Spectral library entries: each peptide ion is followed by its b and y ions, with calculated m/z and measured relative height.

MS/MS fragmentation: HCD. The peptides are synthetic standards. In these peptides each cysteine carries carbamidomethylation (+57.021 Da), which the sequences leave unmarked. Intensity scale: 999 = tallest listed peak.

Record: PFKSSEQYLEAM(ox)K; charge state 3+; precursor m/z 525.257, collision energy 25
147.113, 131 (y1); 245.128, 110 (b2); 274.147, 7 (b5++); 294.148, 105 (y2)
304.160, 183 (y5++); 338.669, 90 (b6++); 365.185, 342 (y3); 373.223, 72 (b3)
385.691, 149 (y6++); 402.698, 404 (b7++); 449.721, 62 (y7++); 460.255, 31 (b4)
484.230, 486 (b8++); 494.228, 859 (y4); 514.242, 33 (y8++); 540.772, 157 (b9++)
547.287, 27 (b5); 605.293, 101 (b10++); 607.312, 999 (y5); 640.812, 66 (b11++)
665.321, 335 (y11++); 676.330, 125 (b6); 714.329, 33 (b12++); 738.856, 574 (y12++)
770.375, 659 (y6); 804.389, 244 (b7); 898.434, 76 (y7); 967.452, 141 (b8)
1027.476, 10 (y8); 1080.536, 15 (b9); 1114.509, 10 (y9); 1201.541, 32 (y10)
1209.579, 6 (b10)

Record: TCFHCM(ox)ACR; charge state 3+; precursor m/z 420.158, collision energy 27
175.119, 102 (y1); 262.086, 210 (b2); 273.610, 17 (b4++); 335.150, 175 (y2)
353.625, 21 (b5++); 357.130, 97 (y5++); 406.187, 320 (y3); 425.659, 999 (y6++)
499.194, 868 (y7++); 546.213, 26 (b4); 553.222, 148 (y4); 579.209, 869 (y8++)
713.253, 619 (y5); 850.312, 149 (y6)

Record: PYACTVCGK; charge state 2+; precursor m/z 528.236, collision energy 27
147.113, 28 (y1); 204.134, 71 (y2); 261.123, 359 (b2); 332.160, 148 (b3)
362.659, 11 (y6++); 364.165, 179 (y3); 398.178, 3 (y7++); 463.233, 53 (y4)
479.710, 59 (y8++); 492.191, 40 (b4); 564.281, 115 (y5); 593.239, 19 (b5)
692.307, 24 (b6); 724.312, 269 (y6); 795.349, 999 (y7); 852.338, 17 (b7)
909.359, 2 (b8); 958.412, 454 (y8)

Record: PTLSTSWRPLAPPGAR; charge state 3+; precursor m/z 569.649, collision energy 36
175.119, 163 (y1); 199.108, 225 (b2); 249.145, 7 (y5++); 303.178, 8 (y3)
312.192, 20 (b3); 389.732, 8 (y8++); 399.224, 6 (b4); 400.230, 41 (y4)
465.246, 5 (b8++); 467.783, 18 (y9++); 497.283, 204 (y5); 560.822, 57 (y10++)
568.320, 58 (y6); 604.338, 117 (y11++); 654.862, 167 (y12++); 698.378, 688 (y13++)
731.396, 45 (b14++); 754.920, 907 (y14++); 778.457, 419 (y8); 805.444, 999 (y15++)
1307.711, 7 (b12)

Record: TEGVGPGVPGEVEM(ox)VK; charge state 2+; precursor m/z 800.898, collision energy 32
147.113, 28 (y1); 231.098, 163 (b2); 246.181, 19 (y2); 288.119, 304 (b3)
387.187, 36 (b4); 393.217, 38 (y3); 444.209, 21 (b5); 452.726, 74 (y8++)
522.259, 43 (y4); 579.297, 48 (y11++); 598.283, 19 (b7); 607.808, 29 (y12++)
621.328, 41 (y5); 697.352, 54 (b8); 750.370, 18 (y6); 750.374, 18 (y15++)
807.392, 26 (y7); 904.444, 999 (y8); 1003.513, 36 (y9); 1060.534, 28 (y10)
1157.587, 174 (y11); 1214.609, 217 (y12)

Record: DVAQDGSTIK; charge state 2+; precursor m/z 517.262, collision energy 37
147.113, 215 (y1); 215.103, 999 (b2); 260.197, 168 (y2); 286.140, 98 (b3)
310.666, 3 (y6++); 361.245, 181 (y3); 374.695, 22 (y7++); 410.214, 17 (y8++)
448.277, 74 (y4); 505.298, 425 (y5); 529.225, 2 (b5); 586.247, 3 (b6)
620.325, 484 (y6); 748.384, 147 (y7); 819.421, 561 (y8); 918.489, 2 (y9)

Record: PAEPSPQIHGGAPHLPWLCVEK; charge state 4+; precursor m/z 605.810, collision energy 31
147.113, 127 (y1); 169.097, 532 (b2); 276.155, 42 (y2); 298.140, 531 (b3)
375.224, 28 (y3); 395.193, 31 (b4); 417.713, 14 (y6++); 459.562, 693 (b14+++)
466.239, 910 (y7++); 479.243, 30 (b9++); 482.225, 62 (b5); 497.256, 205 (b15+++)
522.781, 94 (y8++); 534.273, 46 (y14+++); 535.254, 117 (y4); 536.265, 48 (b11++)
571.783, 428 (b12++); 571.968, 20 (y15+++); 591.310, 44 (y9++); 620.309, 254 (b13++)
629.328, 38 (b18+++); 639.837, 33 (y10++); 647.005, 218 (y17+++); 648.339, 219 (y5)
675.355, 115 (y11++); 676.016, 37 (y18+++); 688.839, 350 (b14++); 703.866, 31 (y12++)
707.336, 68 (b7); 708.367, 208 (y19+++); 732.377, 149 (y13++); 745.381, 221 (b15++)
751.381, 53 (y20+++); 800.906, 94 (y14++); 820.420, 37 (b8); 834.418, 141 (y6)
857.448, 65 (y15++); 931.471, 999 (y7); 970.004, 71 (y17++); 1013.520, 25 (y18++)
1014.500, 34 (b10); 1044.555, 77 (y8); 1062.046, 47 (y19++); 1142.559, 30 (b12)

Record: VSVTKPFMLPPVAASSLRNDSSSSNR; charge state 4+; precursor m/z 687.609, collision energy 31
175.119, 31 (y1); 187.108, 47 (b2); 289.162, 6 (y2); 387.224, 23 (b4)
445.744, 13 (b8++); 502.286, 42 (b9++); 515.319, 10 (b5); 549.940, 103 (y16+++)
550.812, 15 (b10++); 568.276, 11 (y10++); 582.291, 999 (y17+++); 611.792, 12 (y11++)
637.290, 50 (y6); 655.308, 53 (y12++); 690.827, 87 (y13++); 704.382, 13 (b20+++)
726.345, 214 (y14++); 759.440, 28 (b7); 775.880, 92 (y15++); 787.737, 11 (y22+++)
791.414, 15 (b23+++); 821.420, 12 (y23+++); 824.406, 571 (y16++); 854.443, 13 (y24+++)
872.932, 388 (y17++); 883.454, 30 (y25+++); 890.480, 88 (b8); 929.474, 23 (y18++)
1003.565, 152 (b9); 1117.055, 41 (y21++)

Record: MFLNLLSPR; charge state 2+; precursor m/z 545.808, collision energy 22
175.119, 19 (y1); 272.172, 281 (y2); 279.116, 999 (b2); 293.190, 3 (y5++)
350.211, 6 (y6++); 359.204, 938 (y3); 392.200, 276 (b3); 406.753, 161 (y7++)
472.288, 852 (y4); 480.287, 128 (y8++); 506.243, 172 (b4); 585.372, 296 (y5)
619.327, 274 (b5); 699.415, 701 (y6); 732.411, 184 (b6); 812.499, 968 (y7)
819.443, 35 (b7); 916.496, 2 (b8); 959.567, 191 (y8)

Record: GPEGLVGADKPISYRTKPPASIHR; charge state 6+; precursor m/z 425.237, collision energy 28
155.081, 288 (b2); 175.119, 293 (y1); 284.124, 347 (b3); 312.178, 253 (y2)
340.696, 117 (y6++); 341.146, 291 (b4); 389.222, 464 (y7++); 454.230, 814 (b5)
471.597, 110 (y12+++); 509.291, 119 (y13+++); 512.294, 473 (y4); 541.642, 999 (y14+++)
583.331, 319 (y5); 584.341, 250 (y15+++); 622.683, 244 (y16+++); 623.007, 179 (b18+++)
646.362, 67 (y17+++); 665.369, 122 (y18+++); 680.384, 334 (y6); 706.891, 187 (y12++)
763.434, 121 (y13++); 777.437, 98 (y7); 811.960, 424 (y14++)

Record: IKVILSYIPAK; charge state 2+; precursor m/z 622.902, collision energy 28
147.113, 64 (y1); 218.150, 26 (y2); 242.186, 464 (b2); 315.203, 654 (y3)
341.255, 314 (b3); 428.287, 70 (y4); 454.339, 108 (b4); 566.360, 341 (y10++)
567.423, 97 (b5); 591.350, 86 (y5); 654.455, 29 (b6); 678.382, 311 (y6)
791.466, 401 (y7); 817.518, 85 (b7); 904.550, 602 (y8); 930.602, 119 (b8)
1003.619, 999 (y9); 1131.714, 23 (y10)

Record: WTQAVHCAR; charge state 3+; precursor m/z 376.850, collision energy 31
175.119, 325 (y1); 246.156, 125 (y2); 272.126, 563 (y4++); 288.134, 17 (b2)
321.661, 116 (y5++); 357.179, 151 (y6++); 362.182, 24 (b6++); 406.187, 755 (y3)
421.208, 28 (y7++); 471.732, 127 (y8++); 543.246, 999 (y4); 642.314, 427 (y5)
713.351, 724 (y6)

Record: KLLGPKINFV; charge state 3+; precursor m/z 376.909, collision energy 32
118.086, 999 (y1); 242.186, 253 (b2); 265.155, 122 (y2); 355.270, 399 (b3)
375.765, 49 (b7++); 412.292, 250 (b4); 432.787, 157 (b8++); 509.345, 213 (b5)
637.440, 178 (b6); 750.524, 62 (b7); 864.567, 82 (b8)

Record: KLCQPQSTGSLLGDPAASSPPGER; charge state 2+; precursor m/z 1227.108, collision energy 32
175.119, 60 (y1); 242.186, 8 (b2); 304.162, 7 (y2); 361.183, 13 (y3)
458.236, 52 (y4); 530.276, 74 (b4); 555.289, 273 (y5); 627.310, 13 (y13++)
627.328, 13 (b5); 642.321, 76 (y6); 729.353, 78 (y7); 755.387, 46 (b6)
800.390, 57 (y8); 842.419, 28 (b7); 871.427, 16 (y9); 943.467, 32 (b8)
962.474, 35 (y20++); 968.480, 999 (y10); 1000.488, 12 (b9); 1083.506, 32 (y11)
1087.520, 22 (b10); 1140.528, 121 (y12); 1200.604, 26 (b11); 1253.612, 75 (y13)
1313.688, 42 (b12); 1366.696, 29 (y14); 1370.710, 9 (b13); 1453.728, 25 (y15)
1485.737, 142 (b14); 1510.750, 62 (y16); 1611.797, 41 (y17); 1698.829, 42 (y18)
1724.864, 6 (b17); 1826.888, 6 (y19); 1898.928, 4 (b19); 1923.941, 74 (y20)